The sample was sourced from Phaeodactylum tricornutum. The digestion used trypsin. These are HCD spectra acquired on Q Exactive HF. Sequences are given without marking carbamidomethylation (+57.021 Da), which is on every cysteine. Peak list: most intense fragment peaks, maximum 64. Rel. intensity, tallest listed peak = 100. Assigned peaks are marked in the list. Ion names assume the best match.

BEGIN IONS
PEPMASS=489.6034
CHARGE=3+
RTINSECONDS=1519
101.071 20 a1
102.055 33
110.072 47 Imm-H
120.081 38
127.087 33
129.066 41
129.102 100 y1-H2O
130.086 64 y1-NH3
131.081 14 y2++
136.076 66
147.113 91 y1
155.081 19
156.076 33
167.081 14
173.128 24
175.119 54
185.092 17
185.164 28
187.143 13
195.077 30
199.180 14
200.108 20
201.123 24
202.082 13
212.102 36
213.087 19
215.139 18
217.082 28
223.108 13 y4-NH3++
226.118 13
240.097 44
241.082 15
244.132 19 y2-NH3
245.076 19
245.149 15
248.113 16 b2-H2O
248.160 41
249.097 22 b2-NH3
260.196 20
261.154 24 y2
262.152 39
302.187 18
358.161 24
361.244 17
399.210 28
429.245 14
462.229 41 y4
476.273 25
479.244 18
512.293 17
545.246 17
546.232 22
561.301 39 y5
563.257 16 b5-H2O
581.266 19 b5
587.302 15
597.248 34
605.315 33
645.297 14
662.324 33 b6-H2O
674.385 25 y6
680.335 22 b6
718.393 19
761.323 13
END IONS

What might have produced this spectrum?
QHVDTVIIVSNNK
Confidence: 0.99